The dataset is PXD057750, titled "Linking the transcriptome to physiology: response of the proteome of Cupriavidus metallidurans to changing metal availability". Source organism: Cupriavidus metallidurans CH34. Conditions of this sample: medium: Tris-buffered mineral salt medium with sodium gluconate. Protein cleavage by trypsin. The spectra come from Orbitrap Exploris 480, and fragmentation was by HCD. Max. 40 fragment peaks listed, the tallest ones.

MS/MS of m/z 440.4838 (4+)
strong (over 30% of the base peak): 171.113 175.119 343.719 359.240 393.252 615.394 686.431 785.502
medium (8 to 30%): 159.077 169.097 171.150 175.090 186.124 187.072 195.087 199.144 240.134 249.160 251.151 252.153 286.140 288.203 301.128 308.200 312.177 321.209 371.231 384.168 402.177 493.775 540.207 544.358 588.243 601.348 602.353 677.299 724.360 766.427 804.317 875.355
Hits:
1. TYHGETDAVVAAK(+57.02)ALR: 90%
Modified residues: carbamidomethylation on K13
Monoisotopic mass: 1757.9060 Da
Bonds covered: 11 of 15
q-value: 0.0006
From protein: Triosephosphate isomerase (cbbJ2, Q1LPW5)
Precursor neutral mass: 1757.906 Da
Residues the ladder does not order: T1-H3, G4-E5, T6-D7
Assigned peaks: int GE-CO at 159.08, int AV at 171.11, int VV-CO at 171.15, y(1) at 175.12, int GE at 187.07, int HG at 195.09, int VV at 199.14, int DAV at 286.14, y(2) at 288.20, int YH at 301.13, y(5)++ at 308.20, y(6)++ at 343.72, y(3) at 359.24, b(3)-H2O at 384.17, y(7)++ at 393.25, b(3) at 402.18, y(4) at 544.36, b(5) at 588.24, y(5) at 615.39, y(6) at 686.43, y(7) at 785.50, b(7) at 804.32, b(8) at 875.36